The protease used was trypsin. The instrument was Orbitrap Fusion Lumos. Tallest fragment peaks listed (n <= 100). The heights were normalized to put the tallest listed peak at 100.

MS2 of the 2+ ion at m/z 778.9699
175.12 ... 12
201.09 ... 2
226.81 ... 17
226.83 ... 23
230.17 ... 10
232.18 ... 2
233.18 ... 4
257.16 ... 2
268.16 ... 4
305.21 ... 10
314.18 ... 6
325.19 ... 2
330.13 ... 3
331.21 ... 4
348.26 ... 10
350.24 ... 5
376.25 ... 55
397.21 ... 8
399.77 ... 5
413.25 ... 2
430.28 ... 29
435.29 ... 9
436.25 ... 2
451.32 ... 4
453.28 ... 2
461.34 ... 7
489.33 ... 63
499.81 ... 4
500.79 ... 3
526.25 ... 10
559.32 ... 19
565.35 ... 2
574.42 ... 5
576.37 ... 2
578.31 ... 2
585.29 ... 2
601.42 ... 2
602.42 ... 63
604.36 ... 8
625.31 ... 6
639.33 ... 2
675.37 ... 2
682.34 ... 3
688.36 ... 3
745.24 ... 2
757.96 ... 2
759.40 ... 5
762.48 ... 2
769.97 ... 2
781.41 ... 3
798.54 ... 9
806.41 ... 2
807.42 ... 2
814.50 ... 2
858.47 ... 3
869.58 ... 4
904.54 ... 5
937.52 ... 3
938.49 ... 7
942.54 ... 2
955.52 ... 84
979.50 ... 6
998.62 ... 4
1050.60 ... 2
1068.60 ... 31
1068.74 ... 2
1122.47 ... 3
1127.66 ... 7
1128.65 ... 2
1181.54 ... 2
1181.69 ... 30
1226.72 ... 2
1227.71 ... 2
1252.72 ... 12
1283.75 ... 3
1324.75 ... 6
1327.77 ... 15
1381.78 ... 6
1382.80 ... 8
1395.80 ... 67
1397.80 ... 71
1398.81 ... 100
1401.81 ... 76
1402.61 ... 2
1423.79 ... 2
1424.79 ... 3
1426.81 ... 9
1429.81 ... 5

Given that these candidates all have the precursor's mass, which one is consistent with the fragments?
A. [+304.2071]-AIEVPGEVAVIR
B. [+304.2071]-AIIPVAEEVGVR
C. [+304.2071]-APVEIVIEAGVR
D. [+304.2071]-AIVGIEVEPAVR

B
b and y ions matched to peaks: 7 for A, 19 for B, 8 for C and 7 for D.

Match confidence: very high
Labelled peaks:
* 955.52 = y9
* 602.42 = b3
* 489.33 = b2
* 376.25 = b1
* 1068.60 = y10
* 1181.69 = y11
* 430.28 = y4
* 559.32 = y5
* 175.12 = y1
* 526.25 = internal PVAEE
* 348.26 = a1
* 305.21 = intact tag
* 798.54 = b5
* 397.21 = internal PVAE
* 461.34 = a2
* 938.49 = y9-NH3
* 1127.66 = b8
* 314.18 = y3-NH3
* 625.31 = internal PVAEEV
* 759.40 = y7
* 574.42 = a3
* 331.21 = y3
* 869.58 = b6
* 268.16 = internal PVA
* 998.62 = b7
* 688.36 = y6
* 330.13 = internal AEE
* 1283.75 = b10
* 858.47 = y8
* 769.97 = p-H2O 2+
* 257.16 = y2-NH3
* 413.25 = y4-NH3
* 1050.60 = y10-H2O
* 201.09 = internal AE
* 1227.71 = b9 M+1
* 1226.72 = b9